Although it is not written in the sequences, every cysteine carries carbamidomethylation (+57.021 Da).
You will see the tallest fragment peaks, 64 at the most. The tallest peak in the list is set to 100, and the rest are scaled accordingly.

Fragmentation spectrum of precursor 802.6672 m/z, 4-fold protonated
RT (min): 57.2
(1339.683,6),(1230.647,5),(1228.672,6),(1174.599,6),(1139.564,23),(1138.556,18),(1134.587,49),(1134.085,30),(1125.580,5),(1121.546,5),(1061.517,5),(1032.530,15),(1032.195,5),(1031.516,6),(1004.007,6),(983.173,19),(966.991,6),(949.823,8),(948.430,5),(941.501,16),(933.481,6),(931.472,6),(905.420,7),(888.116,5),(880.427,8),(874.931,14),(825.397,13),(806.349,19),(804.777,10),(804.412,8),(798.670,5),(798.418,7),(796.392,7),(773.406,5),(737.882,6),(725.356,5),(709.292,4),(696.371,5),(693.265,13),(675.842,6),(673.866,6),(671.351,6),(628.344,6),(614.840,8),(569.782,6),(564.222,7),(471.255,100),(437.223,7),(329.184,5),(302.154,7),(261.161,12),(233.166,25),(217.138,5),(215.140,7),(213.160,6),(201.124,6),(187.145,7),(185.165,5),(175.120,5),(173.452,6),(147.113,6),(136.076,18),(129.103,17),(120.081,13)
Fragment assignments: imm(F) at 120.081, y1-H2O at 129.103, y1 at 147.113, int LV-CO at 185.165, int LT-CO at 187.145, int LV at 213.160, int LT at 215.140, a2 at 233.166, b2 at 261.161, y8++ at 471.255, b12++ at 673.866, y12++ at 725.356, precursor-NH3++++ at 798.418, precursor-NH3++++ M+1 at 798.670, y14++ at 825.397, y15++ at 874.931, y23+++ at 888.116, y16++ at 931.472, y8 at 941.501, y17++ at 966.991, y26+++ at 983.173, y18++ at 1031.516, y27+++ at 1032.195, y27+++ M+1 at 1032.530, b20-NH3++ at 1125.580, b20++ at 1134.085, b20++ M+1 at 1134.587
Peptide candidates: {"IFTALTKEEIEALVAEHQQDPGQRPMQK": "90%"}
Formula: C140H227N39O45S; Calculated mass: 3206.6394 Da; Precursor mass error: +0.1 ppm; Cleavages seen: 11 of 27; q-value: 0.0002; Residues the ladder does not order: T3-L5, T6-I10, A15-E16, H17-D20, P21-Q27

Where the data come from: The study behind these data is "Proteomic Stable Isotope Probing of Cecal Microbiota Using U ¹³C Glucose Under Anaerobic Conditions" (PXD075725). Sample details: organism: mouse cecal microbiota; treatment: 100% U-13C glucose labelling; medium: deoxygenated M9 medium with 0.3 g/L sodium thioglycolate; setting: anaerobic incubation. Enzyme used for proteolysis: trypsin. Instrument: Orbitrap Fusion Lumos (fragmentation by HCD).